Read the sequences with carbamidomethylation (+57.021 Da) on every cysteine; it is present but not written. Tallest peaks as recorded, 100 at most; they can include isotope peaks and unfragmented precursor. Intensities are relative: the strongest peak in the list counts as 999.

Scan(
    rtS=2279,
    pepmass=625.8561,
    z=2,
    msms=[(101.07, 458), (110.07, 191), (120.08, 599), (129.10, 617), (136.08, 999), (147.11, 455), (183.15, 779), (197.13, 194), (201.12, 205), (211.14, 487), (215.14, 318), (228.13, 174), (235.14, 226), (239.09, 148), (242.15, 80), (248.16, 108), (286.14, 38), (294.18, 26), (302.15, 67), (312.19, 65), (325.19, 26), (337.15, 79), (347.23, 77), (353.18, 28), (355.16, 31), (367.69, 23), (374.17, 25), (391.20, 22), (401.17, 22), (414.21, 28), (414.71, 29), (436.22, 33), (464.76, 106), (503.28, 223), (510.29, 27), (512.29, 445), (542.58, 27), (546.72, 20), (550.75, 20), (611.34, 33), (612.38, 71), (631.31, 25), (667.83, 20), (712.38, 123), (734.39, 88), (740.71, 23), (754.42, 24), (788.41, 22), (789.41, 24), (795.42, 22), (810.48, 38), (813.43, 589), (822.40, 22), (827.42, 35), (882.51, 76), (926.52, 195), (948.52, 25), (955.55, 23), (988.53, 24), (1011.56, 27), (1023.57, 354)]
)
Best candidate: AGVPLTTTYSLK (almost certain, 99%)
Mods: none; Monoisotopic mass: 1249.6918 Da; Mass error: +4.7 ppm; Backbone bonds with an ion: 8 of 11; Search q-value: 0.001
Marked peaks:
a2: 101.07
y1-H2O: 129.10
Y immonium: 136.08
y1: 147.11
internal PL-CO: 183.15
internal VP: 197.13
internal SL: 201.12
internal PL: 211.14
internal LT: 215.14
b3: 228.13
internal PLT-H2O: 294.18
internal PLT: 312.19
b4: 325.19
y3: 347.23
y9-H2O 2+: 503.28
y4: 510.29
y9 2+: 512.29
y5: 611.34
y6: 712.38
y7-H2O: 795.42
y7: 813.43
y8: 926.52
y9: 1023.57

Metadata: The proteins had been digested by trypsin. Acquisition was done on Q Exactive HF.